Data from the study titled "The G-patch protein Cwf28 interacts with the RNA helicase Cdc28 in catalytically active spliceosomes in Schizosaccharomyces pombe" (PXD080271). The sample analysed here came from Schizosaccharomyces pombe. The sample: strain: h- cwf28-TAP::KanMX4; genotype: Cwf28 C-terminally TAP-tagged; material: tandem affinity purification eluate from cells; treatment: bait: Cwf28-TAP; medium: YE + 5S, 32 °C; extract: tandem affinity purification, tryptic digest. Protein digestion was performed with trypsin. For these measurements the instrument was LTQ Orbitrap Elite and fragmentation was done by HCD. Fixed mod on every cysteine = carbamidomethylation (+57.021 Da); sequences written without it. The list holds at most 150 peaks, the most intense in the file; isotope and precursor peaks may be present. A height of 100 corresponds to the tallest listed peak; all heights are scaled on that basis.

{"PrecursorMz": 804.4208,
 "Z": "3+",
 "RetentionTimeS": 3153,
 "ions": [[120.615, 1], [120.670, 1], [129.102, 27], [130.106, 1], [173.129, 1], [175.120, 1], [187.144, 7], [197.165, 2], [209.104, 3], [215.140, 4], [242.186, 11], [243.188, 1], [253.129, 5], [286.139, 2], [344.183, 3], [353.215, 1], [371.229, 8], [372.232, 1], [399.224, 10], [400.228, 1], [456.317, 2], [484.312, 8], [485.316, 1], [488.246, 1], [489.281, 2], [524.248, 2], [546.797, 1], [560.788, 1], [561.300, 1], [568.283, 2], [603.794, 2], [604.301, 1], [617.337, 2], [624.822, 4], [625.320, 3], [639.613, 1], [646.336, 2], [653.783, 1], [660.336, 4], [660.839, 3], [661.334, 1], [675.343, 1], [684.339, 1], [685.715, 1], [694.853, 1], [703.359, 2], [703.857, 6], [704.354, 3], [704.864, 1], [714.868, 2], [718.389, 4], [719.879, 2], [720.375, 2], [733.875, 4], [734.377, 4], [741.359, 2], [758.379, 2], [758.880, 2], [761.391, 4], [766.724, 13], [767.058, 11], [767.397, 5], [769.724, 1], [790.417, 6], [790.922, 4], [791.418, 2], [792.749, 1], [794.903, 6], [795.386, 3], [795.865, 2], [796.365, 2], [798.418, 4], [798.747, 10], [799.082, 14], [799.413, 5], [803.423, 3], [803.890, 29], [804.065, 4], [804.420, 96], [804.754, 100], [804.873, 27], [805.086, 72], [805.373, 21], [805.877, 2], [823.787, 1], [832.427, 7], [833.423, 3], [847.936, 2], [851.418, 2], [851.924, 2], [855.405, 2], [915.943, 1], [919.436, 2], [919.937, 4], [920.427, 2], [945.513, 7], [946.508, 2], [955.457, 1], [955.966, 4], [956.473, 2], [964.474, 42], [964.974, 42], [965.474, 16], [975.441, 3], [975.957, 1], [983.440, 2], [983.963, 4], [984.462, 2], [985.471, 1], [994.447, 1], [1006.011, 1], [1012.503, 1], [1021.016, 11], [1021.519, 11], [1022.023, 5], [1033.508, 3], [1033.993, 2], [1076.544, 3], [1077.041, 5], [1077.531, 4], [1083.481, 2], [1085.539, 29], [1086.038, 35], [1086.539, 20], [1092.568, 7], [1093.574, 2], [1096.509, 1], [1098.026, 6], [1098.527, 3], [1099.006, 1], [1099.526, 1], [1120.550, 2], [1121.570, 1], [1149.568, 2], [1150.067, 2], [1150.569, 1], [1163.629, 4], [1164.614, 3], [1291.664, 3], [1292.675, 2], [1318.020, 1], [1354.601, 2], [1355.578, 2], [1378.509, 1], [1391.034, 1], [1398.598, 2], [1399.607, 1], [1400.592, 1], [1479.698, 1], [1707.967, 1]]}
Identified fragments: 175.120 y1, 489.281 y4, 617.337 y5, 718.389 y6, 832.427 y7, 945.513 y8, 1092.568 y9, 546.797 y9 2+, 1163.629 y10, 1291.664 y11, 646.336 y11 2+, 714.868 y12 2+, 758.379 y13 2+, 851.418 y14 2+, 915.943 y15 2+, 964.474 y16 2+, 1021.016 y17 2+, 1085.539 y18 2+, 1149.568 y19 2+, 766.724 y19 3+, 242.186 b2, 371.229 b3, 484.312 b4, 560.788 b9 2+, 624.822 b10 2+, 660.336 b11 2+, 733.875 b12 2+, 790.417 b13 2+, 955.457 y16-H2O 2+, 955.966 y16-NH3 2+, 1012.503 y17-NH3 2+, 1076.544 y18-H2O 2+, 353.215 b3-H2O, 456.317 a4, 798.418 prec-H2O 3+, 798.747 prec-NH3 3+, 804.420 prec 3+, 243.188 b2 13C, 372.232 b3 13C, 485.316 b4 13C, 625.320 b10 2+ 13C, 660.839 b11 2+ 13C, 734.377 b12 2+ 13C, 758.880 y13 2+ 13C, 767.058 y19 3+ 13C, 767.397 y19 3+ 13C2, 790.922 b13 2+ 13C, 791.418 b13 2+ 13C2, 799.082 prec-NH3 3+ 13C, 799.413 prec-NH3 3+ 13C2, 804.754 prec 3+ 13C, 805.086 prec 3+ 13C2, 833.423 y7 13C, 851.924 y14 2+ 13C, 946.508 y8 13C, 956.473 y16-NH3 2+ 13C, 964.974 y16 2+ 13C, 965.474 y16 2+ 13C2, 1021.519 y17 2+ 13C, 1022.023 y17 2+ 13C2, 1077.041 y18-H2O 2+ 13C, 1086.038 y18 2+ 13C, 1086.539 y18 2+ 13C2, 1093.574 y9 13C, 1150.067 y19 2+ 13C, 1150.569 y19 2+ 13C2, 1292.675 y11 13C
Candidate peptides:
1. IKELPEWSHQAFLNTQSLNR [99%]
Mods: none
Molecular formula: C108H167N31O32
Monoisotopic mass: 2410.2393 Da
Intensity explained: 71%
Bond coverage: 17 of 19
Protein: Pre-mRNA-splicing factor brr2 (brr2, Q9UT24)
Position in protein: 503-522
Protein's organism: Schizosaccharomyces pombe
Precursor neutral mass: 2410.241 Da
Order not fixed by the main ion series: S17-N19